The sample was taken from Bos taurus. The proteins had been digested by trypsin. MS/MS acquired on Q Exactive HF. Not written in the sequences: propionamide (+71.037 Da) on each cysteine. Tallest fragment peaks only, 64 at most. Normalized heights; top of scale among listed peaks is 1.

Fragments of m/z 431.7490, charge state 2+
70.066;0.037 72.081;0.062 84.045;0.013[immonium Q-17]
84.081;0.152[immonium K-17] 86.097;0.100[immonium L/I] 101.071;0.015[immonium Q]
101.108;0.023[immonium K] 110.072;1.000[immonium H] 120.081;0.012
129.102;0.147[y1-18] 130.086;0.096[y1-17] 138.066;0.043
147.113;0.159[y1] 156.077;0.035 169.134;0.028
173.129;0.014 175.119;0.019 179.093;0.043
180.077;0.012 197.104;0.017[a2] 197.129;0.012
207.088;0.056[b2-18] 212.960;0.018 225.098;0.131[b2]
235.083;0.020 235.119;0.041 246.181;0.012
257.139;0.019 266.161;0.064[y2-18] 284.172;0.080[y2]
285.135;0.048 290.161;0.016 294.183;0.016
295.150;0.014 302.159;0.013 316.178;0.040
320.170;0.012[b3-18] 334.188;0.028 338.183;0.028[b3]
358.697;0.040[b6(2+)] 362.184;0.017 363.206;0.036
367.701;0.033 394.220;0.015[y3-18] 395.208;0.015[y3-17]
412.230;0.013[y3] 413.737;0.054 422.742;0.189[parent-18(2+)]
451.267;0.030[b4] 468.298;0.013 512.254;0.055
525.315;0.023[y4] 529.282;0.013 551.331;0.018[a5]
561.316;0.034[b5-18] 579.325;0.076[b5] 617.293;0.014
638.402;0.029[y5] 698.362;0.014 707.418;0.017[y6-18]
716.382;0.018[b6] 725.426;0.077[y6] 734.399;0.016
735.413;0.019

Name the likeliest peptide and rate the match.
HSILQHK
Probability correct: 99%

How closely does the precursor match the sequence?
Taking 431.7483 as the calculated m/z, the error equals +1.6 ppm.

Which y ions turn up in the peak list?
y1, y2, y3, y4, y5 and y6.

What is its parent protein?
Glycerol-3-phosphate dehydrogenase [NAD(+)], cytoplasmic (GPD1, Q5EA88), residues 307 to 313.